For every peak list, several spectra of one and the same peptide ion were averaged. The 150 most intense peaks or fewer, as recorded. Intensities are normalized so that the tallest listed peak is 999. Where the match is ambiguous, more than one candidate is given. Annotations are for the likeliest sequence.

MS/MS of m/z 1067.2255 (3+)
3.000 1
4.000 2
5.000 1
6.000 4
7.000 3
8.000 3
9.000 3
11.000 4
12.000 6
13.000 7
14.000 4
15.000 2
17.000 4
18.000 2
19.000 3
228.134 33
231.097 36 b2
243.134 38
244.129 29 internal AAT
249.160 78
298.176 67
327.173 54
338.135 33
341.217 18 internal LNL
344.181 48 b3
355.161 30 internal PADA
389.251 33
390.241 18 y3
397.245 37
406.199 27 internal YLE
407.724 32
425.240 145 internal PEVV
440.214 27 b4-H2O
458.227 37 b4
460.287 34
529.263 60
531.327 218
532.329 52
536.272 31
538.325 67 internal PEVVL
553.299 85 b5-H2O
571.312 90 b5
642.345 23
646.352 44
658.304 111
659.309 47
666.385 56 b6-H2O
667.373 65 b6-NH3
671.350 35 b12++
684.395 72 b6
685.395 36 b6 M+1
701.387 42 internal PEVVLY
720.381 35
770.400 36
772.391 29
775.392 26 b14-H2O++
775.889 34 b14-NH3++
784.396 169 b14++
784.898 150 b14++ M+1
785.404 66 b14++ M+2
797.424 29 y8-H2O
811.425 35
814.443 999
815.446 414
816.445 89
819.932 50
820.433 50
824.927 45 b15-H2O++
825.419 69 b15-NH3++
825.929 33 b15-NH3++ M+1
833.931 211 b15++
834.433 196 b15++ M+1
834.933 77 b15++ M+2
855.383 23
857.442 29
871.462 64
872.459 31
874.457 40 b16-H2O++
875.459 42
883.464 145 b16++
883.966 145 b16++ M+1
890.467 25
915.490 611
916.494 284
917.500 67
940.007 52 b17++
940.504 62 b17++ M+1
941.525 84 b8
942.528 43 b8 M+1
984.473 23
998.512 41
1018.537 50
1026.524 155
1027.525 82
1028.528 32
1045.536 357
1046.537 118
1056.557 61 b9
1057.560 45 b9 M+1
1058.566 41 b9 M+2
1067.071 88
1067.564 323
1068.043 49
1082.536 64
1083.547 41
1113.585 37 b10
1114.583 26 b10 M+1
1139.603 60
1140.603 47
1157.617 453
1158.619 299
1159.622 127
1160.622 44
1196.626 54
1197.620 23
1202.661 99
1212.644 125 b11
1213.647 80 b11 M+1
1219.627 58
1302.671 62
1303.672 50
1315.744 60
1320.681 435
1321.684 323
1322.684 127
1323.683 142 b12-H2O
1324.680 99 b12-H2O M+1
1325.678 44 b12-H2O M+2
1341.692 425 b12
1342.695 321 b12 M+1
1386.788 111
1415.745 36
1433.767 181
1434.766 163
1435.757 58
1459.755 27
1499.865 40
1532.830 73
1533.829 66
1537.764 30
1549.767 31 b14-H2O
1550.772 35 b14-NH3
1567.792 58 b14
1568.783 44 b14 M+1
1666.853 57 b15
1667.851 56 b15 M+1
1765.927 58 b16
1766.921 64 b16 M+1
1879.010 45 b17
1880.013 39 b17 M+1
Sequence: ETLNLLKEN[+0.9840]GVEPEVVLYLETPADAATLR[+0.9840] (0.99)
Theoretical neutral mass: 3198.6548 Da
Intensity explained: 35%
Bond coverage: 15 of 28
Protein match: Uncharacterized protein YfgD (yfgD, P76569)
Position in protein: 18-46
Residues the ladder does not order: E1-T2, K7-E8, P13-E14, Y18-A26, T27-R29

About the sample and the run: Biological source: Escherichia coli. The method of fragmentation was HCD.